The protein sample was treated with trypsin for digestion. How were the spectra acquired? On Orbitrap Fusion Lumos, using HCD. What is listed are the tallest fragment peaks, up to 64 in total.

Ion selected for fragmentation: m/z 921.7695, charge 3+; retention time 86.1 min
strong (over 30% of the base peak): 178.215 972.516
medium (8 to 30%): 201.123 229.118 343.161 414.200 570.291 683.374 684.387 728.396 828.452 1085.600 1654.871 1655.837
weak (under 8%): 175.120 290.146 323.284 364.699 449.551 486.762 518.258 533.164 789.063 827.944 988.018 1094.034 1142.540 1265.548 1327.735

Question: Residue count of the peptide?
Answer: A total of 22 residues.

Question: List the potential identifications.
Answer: DINAYNC[+57.0215]EEPTEK[+114.0429]LPFPIIDDR [0.99]

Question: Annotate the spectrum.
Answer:
175.120 → y1
290.146 → y2
518.258 → y4
728.396 → y6
364.699 → y6^2+
972.516 → y8
486.762 → y8^2+
1085.600 → y9
1327.735 → y10
1654.871 → y13
827.944 → y13^2+
1094.034 → y17^2+
229.118 → b2
343.161 → b3
414.200 → b4
201.123 → a2
533.164 → int. NC[+57.0215]EE
570.291 → int. PTEK[+114.0429]
683.374 → int. PTEK[+114.0429]L
828.452 → y13^2+ iso1

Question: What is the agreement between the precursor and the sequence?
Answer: Calc. m/z 921.7692, error +0.3 ppm.

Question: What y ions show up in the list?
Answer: y1, y2, y4, y6, y8, y9, y10, y13 and y17.

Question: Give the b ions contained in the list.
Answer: b2, b3 and b4.